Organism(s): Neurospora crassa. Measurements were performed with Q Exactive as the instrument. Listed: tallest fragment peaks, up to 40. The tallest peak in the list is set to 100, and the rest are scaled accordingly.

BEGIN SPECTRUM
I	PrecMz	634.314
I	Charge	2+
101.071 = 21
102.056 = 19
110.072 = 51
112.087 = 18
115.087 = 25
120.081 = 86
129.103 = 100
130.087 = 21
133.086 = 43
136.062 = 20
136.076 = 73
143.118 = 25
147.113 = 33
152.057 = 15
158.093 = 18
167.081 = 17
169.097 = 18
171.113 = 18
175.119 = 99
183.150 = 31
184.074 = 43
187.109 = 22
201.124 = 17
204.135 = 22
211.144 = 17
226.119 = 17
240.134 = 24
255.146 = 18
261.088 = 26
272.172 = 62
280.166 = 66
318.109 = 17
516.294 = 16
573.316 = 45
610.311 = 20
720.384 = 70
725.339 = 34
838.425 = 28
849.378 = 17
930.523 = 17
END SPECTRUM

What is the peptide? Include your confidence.
* LGS[+79.9663]PLFGPFPR, near certain

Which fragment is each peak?
y1 = 175.119, y2 = 272.172, y4 = 516.294, y5 = 573.316, y6 = 720.384, y8 = 930.523, b2 = 171.113, y1-NH3 = 158.093, y2-NH3 = 255.146, b3-H3PO4 = 240.134, a2 = 143.118, R-NH3 immonium = 112.087, F immonium = 120.081

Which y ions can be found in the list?
y1, y2, y4, y5, y6 and y8.

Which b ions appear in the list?
b2.

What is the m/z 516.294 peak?
m/z 516.294 is labelled y4, which refers to the last 4 residues (PFPR), charge 1+.